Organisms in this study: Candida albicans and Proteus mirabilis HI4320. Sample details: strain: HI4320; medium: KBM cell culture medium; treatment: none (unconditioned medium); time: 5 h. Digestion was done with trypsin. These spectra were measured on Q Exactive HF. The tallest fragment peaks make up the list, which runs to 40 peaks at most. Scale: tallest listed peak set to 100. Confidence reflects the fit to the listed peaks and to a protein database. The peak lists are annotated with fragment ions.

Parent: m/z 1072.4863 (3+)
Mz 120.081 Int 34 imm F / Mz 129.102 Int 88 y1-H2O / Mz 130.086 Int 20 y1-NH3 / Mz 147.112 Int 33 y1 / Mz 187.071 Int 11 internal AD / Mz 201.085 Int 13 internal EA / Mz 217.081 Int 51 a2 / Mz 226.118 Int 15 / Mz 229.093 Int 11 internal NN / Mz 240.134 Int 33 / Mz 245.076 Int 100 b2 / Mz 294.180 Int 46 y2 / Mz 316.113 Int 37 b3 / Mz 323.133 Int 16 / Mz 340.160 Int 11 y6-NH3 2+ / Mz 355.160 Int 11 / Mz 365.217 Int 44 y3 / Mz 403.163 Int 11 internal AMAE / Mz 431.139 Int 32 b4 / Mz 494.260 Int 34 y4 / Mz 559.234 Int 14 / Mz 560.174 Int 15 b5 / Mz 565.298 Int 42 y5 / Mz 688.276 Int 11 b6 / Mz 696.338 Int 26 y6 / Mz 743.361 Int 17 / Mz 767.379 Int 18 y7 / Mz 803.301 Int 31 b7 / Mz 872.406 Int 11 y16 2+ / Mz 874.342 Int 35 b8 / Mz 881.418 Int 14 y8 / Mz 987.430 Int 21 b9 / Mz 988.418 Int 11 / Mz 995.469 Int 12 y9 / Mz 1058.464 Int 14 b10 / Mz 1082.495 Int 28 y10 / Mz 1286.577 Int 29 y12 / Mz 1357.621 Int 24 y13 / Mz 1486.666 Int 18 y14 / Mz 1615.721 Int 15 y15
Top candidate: DEADEKDAIASVNNKEEAGFSNNAMAEAFK
P(correct): 0.99
Mods: none | Molecular formula: C134H207N37O53S | Monoisotopic mass: 3214.4361 Da | Precursor error: +0.3 ppm | Bonds covered: 24 of 29 | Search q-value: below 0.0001 | From protein: 30S ribosomal protein S1 (rpsA, B4ET27) | Taxon: Proteus mirabilis | Precursor neutral mass: 3214.437 Da | Order not fixed by the main ion series: D1-E2, S11-N14, G19-F20